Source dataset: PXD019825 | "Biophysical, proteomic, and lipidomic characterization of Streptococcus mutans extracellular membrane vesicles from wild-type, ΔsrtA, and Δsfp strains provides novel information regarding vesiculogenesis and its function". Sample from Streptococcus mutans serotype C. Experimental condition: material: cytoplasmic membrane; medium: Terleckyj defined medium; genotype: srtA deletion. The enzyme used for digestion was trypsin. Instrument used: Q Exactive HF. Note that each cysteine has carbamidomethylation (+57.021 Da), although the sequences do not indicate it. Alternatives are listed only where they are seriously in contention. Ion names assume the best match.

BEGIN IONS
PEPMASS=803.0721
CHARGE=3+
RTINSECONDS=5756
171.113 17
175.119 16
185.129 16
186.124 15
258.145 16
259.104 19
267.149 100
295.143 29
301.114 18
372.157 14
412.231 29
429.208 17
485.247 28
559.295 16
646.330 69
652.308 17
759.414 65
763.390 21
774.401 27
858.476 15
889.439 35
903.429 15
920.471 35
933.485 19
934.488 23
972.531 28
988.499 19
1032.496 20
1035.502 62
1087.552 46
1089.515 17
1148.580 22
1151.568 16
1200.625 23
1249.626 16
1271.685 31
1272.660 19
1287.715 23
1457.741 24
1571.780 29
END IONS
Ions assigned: 171.113 (int VA); 185.129 (int AI); 258.145 (y2-NH3); 259.104 (int SGN); 267.149 (a2); 295.143 (b2); 301.114 (int NGE); 412.231 (y3); 485.247 (int ISFH); 559.295 (y4); 646.330 (y5); 652.308 (b6); 759.414 (y6); 858.476 (y7); 972.531 (y8); 1087.552 (y9); 1200.625 (y10); 1271.685 (y11); 1457.741 (y13); 1571.780 (y14)
Peptide matches:
1. FFSGNVAINGEALDNVISFHQK	0.99
Modifications: none; Calculated monoisotopic mass: 2406.1968 Da; Error: -1.0 ppm; Intensity explained: 58%; Bonds covered: 13 of 21; Source protein: Aminopeptidase (IGS65_002615, A0AAX1K4D9); Order taken from the database: S3-V6, A7-I8, G10-E11, H20-K22